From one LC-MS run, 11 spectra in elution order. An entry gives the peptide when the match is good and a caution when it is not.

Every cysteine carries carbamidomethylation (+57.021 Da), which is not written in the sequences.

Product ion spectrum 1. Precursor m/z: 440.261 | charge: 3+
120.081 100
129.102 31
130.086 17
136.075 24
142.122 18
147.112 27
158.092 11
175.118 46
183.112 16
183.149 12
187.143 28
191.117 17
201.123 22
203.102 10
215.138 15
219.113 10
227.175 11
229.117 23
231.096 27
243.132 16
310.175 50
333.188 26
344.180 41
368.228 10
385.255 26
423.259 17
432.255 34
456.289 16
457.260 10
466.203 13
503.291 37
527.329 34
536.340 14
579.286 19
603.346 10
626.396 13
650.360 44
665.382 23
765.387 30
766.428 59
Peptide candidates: {"AEQHLIVAAPLR via the M+1 peak": 0.99}
Mods: none | Calculated monoisotopic mass: 1316.7565 Da
Matched peaks:
175.118,y1
385.255,y3
456.289,y4
527.329,y5
626.396,y6
466.203,b4
579.286,b5
158.092,y1-NH3
368.228,y3-NH3

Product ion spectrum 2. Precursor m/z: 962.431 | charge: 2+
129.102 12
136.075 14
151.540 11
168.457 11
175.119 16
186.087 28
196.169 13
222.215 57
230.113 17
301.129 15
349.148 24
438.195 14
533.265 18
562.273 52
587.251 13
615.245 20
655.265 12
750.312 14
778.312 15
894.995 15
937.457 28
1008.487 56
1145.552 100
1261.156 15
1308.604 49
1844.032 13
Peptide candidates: {"GQYEHYHAIFDQMQR via the M+1 peak": 0.99}
Mods: none | Calculated monoisotopic mass: 1921.8530 Da
Matched peaks:
175.119,y1
562.273,y4
937.457,y7
1008.487,y8
1145.552,y9
1308.604,y10
186.087,b2
349.148,b3
615.245,b5
778.312,b6
587.251,a5
750.312,a6
301.129,internal-HY
136.075,imm Y

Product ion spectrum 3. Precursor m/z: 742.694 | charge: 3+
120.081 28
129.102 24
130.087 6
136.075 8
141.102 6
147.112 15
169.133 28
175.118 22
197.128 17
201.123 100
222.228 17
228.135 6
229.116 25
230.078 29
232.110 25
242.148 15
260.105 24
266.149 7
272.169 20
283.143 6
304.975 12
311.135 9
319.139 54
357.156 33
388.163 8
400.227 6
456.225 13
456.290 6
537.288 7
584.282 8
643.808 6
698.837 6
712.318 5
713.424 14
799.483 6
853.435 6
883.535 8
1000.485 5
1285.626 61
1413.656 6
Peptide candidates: {"DIQPVCVQPSTFTSQHQPR via the M+1 peak": 0.90}
Mods: only the fixed ones | Calculated monoisotopic mass: 2224.0695 Da
Matched peaks:
175.118,y1
272.169,y2
400.227,y3
537.288,y4
853.435,y7
1000.485,y8
1285.626,y11
1413.656,y12
229.116,b2
698.837,y12-NH3 2+
201.123,a2
169.133,internal-PV-CO
197.128,internal-PV
228.135,internal-VQ
232.110,internal-VC-CO
242.148,internal-IQ
260.105,internal-VC
357.156,internal-PVC
388.163,internal-CVQ
456.225,internal-PVCV
584.282,internal-PVCVQ
120.081,imm F

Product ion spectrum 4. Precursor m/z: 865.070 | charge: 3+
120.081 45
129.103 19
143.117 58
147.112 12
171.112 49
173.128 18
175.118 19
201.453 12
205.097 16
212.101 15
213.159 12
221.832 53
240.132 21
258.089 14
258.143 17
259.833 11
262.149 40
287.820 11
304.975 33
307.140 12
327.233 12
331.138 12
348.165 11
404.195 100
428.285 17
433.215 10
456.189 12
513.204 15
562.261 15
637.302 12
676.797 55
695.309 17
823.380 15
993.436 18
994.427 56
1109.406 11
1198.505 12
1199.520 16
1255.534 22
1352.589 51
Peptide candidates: {"VASINDFHTTPNTSLGM(+15.99)VQ(+0.98)GTPCK via the M+1 peak": 0.45, "VASINDFHTTPN(+0.98)TSLGM(+15.99)VQGTPCK via the M+1 peak": 0.25, "VASIN(+0.98)DFHTTPNTSLGM(+15.99)VQGTPCK via the M+1 peak": 0.15, "anything else": 0.15}
Matched peaks for the leading candidate:
147.112,y1
307.140,y2
404.195,y3
562.261,y5
994.427,y9
171.112,b2
258.143,b3
129.103,y1-H2O
240.132,b3-H2O
143.117,a2
120.081,imm F

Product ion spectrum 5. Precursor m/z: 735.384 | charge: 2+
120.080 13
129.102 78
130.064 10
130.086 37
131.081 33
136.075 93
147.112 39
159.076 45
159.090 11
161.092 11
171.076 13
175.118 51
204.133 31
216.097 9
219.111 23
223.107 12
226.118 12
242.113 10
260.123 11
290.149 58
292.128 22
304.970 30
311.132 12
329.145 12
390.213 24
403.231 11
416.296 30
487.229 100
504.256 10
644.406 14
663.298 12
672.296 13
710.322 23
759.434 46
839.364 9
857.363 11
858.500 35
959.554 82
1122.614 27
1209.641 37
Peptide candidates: {"SATSYTVDLDKLR via the M+1 peak": 0.99}
Mods: none | Calculated monoisotopic mass: 1467.7569 Da
Matched peaks:
175.118,y1
416.296,y3
644.406,y5
759.434,y6
858.500,y7
959.554,y8
1122.614,y9
1209.641,y10
159.076,b2
260.123,b3
242.113,b3-H2O
329.145,b4-H2O
131.081,a2
136.075,imm Y

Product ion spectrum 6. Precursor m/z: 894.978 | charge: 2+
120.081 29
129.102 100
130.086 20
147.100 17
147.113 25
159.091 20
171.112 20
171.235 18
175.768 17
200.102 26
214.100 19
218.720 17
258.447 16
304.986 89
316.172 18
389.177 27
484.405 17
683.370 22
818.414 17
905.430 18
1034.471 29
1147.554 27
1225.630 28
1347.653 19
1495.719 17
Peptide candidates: {"KIQASLLESPEATSWK via the M+1 peak": 0.90}
Mods: none | Calculated monoisotopic mass: 1786.9465 Da
Matched peaks:
147.113,y1
818.414,y7
905.430,y8
1034.471,y9
1147.554,y10
1347.653,y12
129.102,y1-H2O
130.086,y1-NH3
159.091,imm W

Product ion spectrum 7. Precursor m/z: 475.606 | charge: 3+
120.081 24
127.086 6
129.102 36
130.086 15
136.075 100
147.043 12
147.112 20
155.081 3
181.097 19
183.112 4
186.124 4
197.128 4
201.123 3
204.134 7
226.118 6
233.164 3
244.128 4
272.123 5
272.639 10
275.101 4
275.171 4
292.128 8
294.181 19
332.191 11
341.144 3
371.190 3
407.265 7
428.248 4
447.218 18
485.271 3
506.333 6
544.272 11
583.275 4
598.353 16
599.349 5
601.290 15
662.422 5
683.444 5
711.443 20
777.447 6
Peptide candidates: {"KGEILGLLGPDGAGK": 0.99}
Mods: none | Calculated monoisotopic mass: 1423.8035 Da | Specificity: one end was not made by the enzyme
Matched peaks:
147.112,y1
204.134,y2
275.171,y3
332.191,y4
447.218,y5
544.272,y6
272.639,y6 2+
601.290,y7
186.124,b2
428.248,b4
598.353,b6
711.443,b7
129.102,y1-H2O
130.086,y1-NH3
683.444,a7
341.144,internal-PDGA

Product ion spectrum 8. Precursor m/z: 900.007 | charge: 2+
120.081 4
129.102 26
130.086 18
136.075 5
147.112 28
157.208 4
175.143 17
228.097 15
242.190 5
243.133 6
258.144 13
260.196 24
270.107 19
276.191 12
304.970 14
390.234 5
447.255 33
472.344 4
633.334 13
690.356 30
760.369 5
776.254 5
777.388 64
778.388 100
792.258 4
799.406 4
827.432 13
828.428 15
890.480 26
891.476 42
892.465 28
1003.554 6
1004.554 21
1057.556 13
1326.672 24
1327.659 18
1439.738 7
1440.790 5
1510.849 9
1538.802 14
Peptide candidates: {"IEEYGLRPVPGDLVLK via the M+1 peak": 0.90}
Mods: none | Calculated monoisotopic mass: 1797.0036 Da
Matched peaks:
147.112,y1
260.196,y2
472.344,y4
243.133,b2
1057.556,b9
1326.672,b12
1439.738,b13
1538.802,b14
129.102,y1-H2O
130.086,y1-NH3
890.480,prec-H2O 2+
136.075,imm Y

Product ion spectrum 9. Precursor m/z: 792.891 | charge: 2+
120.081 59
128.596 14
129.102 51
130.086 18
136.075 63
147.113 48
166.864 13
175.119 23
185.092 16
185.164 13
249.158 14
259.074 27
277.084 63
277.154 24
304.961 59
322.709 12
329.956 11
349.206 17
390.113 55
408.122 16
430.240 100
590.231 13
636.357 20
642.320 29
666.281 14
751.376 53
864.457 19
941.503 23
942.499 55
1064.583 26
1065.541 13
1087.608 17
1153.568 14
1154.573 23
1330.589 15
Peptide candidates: {"EM(+15.99)MLSIIN(+0.98)SSITTK": 0.98}
Mods: oxidation on M2 and deamidation on N8 | Calculated monoisotopic mass: 1583.7786 Da
Matched peaks:
147.113,y1
349.206,y3
636.357,y6
751.376,y7
864.457,y8
1064.583,y10
277.084,b2
408.122,b3
129.102,y1-H2O
130.086,y1-NH3
259.074,b2-H2O
390.113,b3-H2O
590.231,b5-H2O

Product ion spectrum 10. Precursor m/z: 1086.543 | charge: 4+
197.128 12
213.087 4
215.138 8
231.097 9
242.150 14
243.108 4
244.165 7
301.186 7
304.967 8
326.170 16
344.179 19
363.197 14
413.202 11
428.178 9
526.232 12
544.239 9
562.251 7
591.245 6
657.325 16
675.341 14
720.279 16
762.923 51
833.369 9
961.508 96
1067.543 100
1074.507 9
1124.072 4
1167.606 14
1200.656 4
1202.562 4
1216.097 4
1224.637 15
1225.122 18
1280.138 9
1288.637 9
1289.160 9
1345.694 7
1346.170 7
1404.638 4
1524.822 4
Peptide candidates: {"ITELSM(+15.99)PSDQYELQLQNSIPDPQGDPARPVAILTQDTSR via the M+3 peak": 0.45, "ITELSMP(+15.99)SDQYELQLQNSIPDPQGDPARPVAILTQDTSR via the M+3 peak": 0.30, "ITELSM(+15.99)PSDQYELQLQN(+0.98)SIPDPQGDPARPVAILTQDTSR via the M+2 peak": 0.10, "anything else": 0.15}
Matched peaks for the leading candidate:
363.197,y3
1200.656,y11
1524.822,y14
762.923,y14 2+
961.508,y18 2+
1067.543,y20 2+
1124.072,y21 2+
1167.606,y22 2+
1224.637,y23 2+
1288.637,y24 2+
215.138,b2
344.179,b3
1216.097,y23-NH3 2+
1280.138,y24-NH3 2+
197.128,b2-H2O
326.170,b3-H2O
213.087,internal-PD
231.097,internal-TE
242.150,internal-LQ
243.108,internal-QN
413.202,internal-SIPD
428.178,internal-PSDQ
720.279,internal-PSDQYE

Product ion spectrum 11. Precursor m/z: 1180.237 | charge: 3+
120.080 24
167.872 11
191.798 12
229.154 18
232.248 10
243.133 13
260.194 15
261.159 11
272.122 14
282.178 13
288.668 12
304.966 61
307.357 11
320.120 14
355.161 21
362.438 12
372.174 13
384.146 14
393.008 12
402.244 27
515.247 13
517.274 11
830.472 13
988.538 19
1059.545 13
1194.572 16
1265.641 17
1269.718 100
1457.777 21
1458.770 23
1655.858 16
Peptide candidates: {"GNTELFGGEMDGDNETLSIVSTPLASASLLDINR via the M+2 peak": 0.60, "anything else": 0.40}
Matched peaks:
402.244,y3
517.274,y4
830.472,y7
988.538,y9
1269.718,y12
1457.777,y14
515.247,b5
384.146,b4-H2O
243.133,internal-EL
261.159,internal-LF
282.178,internal-PLA
120.080,imm F
1458.770,y14 13C

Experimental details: The sample comes from Mus musculus. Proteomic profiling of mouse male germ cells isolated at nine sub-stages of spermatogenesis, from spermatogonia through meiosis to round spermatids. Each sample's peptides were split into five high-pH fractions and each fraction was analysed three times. Lysis in urea/thiourea/SDS buffer, DTT reduction, IAM alkylation, trypsin digestion; high-pH reversed-phase fractionation into five fractions; Ultimate 3000 nanoLC with Q Exactive HF data-dependent MS/MS. Sample conditions: material: male germ cells; fraction: fraction 3. For digestion, trypsin was used. Acquired on Q Exactive HF with HCD.